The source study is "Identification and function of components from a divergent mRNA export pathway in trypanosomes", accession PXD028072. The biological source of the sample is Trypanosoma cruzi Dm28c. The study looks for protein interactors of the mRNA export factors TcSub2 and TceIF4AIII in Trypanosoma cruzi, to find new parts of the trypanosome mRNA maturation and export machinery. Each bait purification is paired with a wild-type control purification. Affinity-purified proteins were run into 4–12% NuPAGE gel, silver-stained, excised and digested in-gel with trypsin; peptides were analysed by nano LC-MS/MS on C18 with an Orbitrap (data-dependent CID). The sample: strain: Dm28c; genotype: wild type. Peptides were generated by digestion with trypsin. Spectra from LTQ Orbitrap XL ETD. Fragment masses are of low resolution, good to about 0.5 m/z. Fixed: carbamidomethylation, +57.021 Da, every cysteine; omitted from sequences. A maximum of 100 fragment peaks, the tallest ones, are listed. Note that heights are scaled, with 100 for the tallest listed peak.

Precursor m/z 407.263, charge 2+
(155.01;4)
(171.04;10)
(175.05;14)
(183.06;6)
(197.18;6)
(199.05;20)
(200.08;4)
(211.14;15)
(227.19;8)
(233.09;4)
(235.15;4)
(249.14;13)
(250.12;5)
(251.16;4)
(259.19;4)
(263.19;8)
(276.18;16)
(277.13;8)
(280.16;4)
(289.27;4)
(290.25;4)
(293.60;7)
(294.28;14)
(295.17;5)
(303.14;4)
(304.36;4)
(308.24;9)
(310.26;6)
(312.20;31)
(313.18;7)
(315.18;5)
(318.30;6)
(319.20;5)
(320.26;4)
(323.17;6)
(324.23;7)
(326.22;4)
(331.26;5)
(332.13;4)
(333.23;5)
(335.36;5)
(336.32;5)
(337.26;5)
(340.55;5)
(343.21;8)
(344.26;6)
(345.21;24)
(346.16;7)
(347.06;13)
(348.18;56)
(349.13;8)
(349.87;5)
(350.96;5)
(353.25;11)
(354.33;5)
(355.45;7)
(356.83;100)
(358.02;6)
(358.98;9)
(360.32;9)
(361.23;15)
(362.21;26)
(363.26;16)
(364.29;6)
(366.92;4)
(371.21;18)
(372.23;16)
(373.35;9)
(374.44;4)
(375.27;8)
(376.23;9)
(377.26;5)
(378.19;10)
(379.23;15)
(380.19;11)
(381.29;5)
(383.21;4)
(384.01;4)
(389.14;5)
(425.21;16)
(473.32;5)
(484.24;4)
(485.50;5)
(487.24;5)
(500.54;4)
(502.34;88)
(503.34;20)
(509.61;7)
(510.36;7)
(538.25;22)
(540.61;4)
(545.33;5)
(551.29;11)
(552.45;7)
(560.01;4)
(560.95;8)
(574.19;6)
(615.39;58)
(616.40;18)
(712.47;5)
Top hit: TPLLLTR
Match confidence: 45%
Close rivals: TPILLTR (45%); TPLIITR (10%)
Observed mass: 812.511 Da
Peaks accounted for for the leading candidate: 175.05: y1, 276.18: y2, 389.14: y3, 502.34: y4, 615.39: y5, 308.24: y5++, 712.47: y6, 356.83: y6++, 199.05: b2, 312.20: b3, 425.21: b4, 538.25: b5, 371.21: y3-H2O, 484.24: y4-H2O, 171.04: a2, 503.34: y4 iso1, 616.40: y5 iso1